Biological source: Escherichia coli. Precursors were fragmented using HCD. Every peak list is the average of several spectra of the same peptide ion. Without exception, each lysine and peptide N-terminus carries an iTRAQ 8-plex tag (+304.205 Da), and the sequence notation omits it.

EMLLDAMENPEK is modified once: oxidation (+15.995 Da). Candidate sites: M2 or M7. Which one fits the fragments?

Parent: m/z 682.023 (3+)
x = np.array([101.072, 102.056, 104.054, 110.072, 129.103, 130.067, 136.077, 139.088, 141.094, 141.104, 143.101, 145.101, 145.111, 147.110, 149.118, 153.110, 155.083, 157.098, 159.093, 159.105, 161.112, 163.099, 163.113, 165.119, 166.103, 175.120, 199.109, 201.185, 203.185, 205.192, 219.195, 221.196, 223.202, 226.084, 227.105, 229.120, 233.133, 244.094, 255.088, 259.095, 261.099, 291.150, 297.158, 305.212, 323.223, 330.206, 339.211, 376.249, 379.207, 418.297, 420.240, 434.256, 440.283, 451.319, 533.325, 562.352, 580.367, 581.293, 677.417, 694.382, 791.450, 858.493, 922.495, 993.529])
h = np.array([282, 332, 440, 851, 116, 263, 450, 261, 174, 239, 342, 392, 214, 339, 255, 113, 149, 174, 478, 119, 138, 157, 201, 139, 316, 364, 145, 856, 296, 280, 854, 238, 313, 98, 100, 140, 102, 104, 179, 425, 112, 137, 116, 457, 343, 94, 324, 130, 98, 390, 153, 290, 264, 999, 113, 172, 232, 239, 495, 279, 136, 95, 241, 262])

With the modification at M2, the peptide reads EM(ox)LLDAMENPEK. M2 fits b3 at 694.382, b5 at 922.495 and b6 at 993.529; the alternative, M7, fails to.

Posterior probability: 0.99
Peaks accounted for: imm E at 102.056 | imm M at 104.054 | tag ion at 305.212 | y3-H2O^2 at 330.206 | y3^2 at 339.211 | b1 at 434.256 | y1 at 451.319 | y2-H2O at 562.352 | y2 at 580.367 | b2 at 581.293 | y3 at 677.417 | b3 at 694.382 | y4 at 791.450 | b5-CH4SO at 858.493 | b5 at 922.495 | b6 at 993.529